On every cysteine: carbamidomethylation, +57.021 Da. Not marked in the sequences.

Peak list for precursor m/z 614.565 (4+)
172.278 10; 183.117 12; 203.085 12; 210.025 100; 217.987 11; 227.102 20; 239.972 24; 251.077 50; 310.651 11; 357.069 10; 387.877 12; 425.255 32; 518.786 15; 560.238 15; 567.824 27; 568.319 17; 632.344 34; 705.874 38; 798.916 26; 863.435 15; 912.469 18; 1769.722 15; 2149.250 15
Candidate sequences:
#1 MALSMVPEWFEVADVPRPPQR: highly likely, 90%
Modified residues: none
Chemical formula: C111H171N29O30S2
Bond coverage: 7 of 20
Observed mass: 2454.231 Da
Order not fixed by the main ion series: M1-A2, L3-P7, V12-D14, V15-R21
Fragment ions: [(705.874, "y12²⁺"), (632.344, "y11²⁺"), (425.255, "y7²⁺"), (567.824, "y10²⁺"), (798.916, "y13²⁺"), (863.435, "y14²⁺"), (203.085, "b2")]

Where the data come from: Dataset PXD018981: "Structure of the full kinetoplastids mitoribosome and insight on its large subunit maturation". The study covers Leishmania tarentolae and Trypanosoma cruzi cruzi. Protease: trypsin. Data were collected on Q Exactive.